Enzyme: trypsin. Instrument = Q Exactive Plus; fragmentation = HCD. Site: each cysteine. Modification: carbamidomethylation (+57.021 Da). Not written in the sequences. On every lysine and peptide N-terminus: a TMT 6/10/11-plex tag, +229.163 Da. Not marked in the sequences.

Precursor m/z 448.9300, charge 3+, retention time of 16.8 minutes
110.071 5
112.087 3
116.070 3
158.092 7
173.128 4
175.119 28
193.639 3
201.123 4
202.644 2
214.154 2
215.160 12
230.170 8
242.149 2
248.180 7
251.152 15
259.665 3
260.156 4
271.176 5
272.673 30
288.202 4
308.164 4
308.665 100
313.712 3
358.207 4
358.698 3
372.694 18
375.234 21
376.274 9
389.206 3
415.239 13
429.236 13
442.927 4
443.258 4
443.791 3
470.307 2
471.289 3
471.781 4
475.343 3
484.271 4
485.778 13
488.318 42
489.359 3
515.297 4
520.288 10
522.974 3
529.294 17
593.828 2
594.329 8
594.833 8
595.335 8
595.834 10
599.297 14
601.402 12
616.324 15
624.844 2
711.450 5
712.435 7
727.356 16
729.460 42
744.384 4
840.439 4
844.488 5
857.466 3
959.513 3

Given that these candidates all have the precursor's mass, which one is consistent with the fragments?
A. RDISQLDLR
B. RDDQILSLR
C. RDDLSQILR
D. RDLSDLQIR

Pick B, RDDQILSLR. Matched b and y fragment ions: 9 for A, 18 for B, 10 for C and 7 for D.

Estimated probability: 0.99
Ions assigned: immonium R-NH3 (112.087); y1-NH3 (158.092); int LS-CO (173.128); y1 (175.119); b1++ (193.639); int LS (201.123); tag ion (230.170); b2-H2O++ (242.149); b2++ (251.152); y2-NH3 (271.176); y2 (288.202); b3++ (308.665); y3-NH3 (358.207); b4++ (372.694); y3 (375.234); b5++ (429.236); prec-H2O+++ (442.927); prec-NH3+++ (443.258); y4-H2O (470.307); y4-NH3 (471.289); b2-NH3 (484.271); b6++ (485.778); y4 (488.318); b7-H2O++ (520.288); b7++ (529.294); b3-NH3 (599.297); y5 (601.402); b3 (616.324); y6-H2O (711.450); y6-NH3 (712.435); b4-NH3 (727.356); y6 (729.460); b4 (744.384); b5-NH3 (840.439); y7 (844.488); b5 (857.466); y8 (959.513)